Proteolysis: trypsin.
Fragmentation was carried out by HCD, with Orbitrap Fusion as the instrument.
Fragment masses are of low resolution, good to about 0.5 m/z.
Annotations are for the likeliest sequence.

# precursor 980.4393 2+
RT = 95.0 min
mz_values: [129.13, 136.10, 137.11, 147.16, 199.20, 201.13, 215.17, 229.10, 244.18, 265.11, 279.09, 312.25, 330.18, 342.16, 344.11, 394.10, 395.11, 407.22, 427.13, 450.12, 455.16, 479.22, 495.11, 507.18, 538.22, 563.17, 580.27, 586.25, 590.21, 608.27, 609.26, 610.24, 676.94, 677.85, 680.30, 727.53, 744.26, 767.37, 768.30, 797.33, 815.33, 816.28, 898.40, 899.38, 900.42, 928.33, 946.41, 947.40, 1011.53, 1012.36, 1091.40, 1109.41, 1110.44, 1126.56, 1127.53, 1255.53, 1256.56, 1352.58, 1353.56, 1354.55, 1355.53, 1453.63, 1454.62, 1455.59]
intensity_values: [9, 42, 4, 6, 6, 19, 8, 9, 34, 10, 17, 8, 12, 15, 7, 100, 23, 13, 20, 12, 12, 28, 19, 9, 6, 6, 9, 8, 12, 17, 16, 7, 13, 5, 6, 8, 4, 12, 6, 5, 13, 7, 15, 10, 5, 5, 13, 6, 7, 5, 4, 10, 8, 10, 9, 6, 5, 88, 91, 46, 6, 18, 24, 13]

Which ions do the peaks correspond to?
b3+ at 394.10 | y12+ M+1 at 1353.56 | y12+ at 1352.58 | y2+ at 244.18 | a4+ at 479.22 | b3+ M+1 at 395.11 | y13+ at 1453.63 | b5+ at 608.27 | b2+ at 279.09 | y5+ at 609.26 | y8+ at 898.40 | y3+ at 407.22 | y12++ at 676.94 | y7+ at 767.37 | b5-H2O+ at 590.21 | y10-NH3+ at 1109.41 | y8+ M+1 at 899.38 | y10+ at 1126.56 | b4+ at 507.18 | y1-H2O+ at 129.13 | y10+ M+1 at 1127.53 | a5+ at 580.27 | y13++ at 727.53 | y10-NH3+ M+1 at 1110.44 | y9+ at 1011.53 | y5+ M+1 at 610.24 | y1+ at 147.16 | y4+ at 538.22 | y7+ M+1 at 768.30 | y6+ at 680.30 | y11+ at 1255.53 | y11+ M+1 at 1256.56 | y9+ M+1 at 1012.36

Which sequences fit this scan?
YDDITPEDIMSAAMYPK (confidence 99%)

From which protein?
Pyruvate carboxylase (LOC108715122, A0A1L8GCZ4), residues 998 to 1014; it is shared, with other genes numbering 1.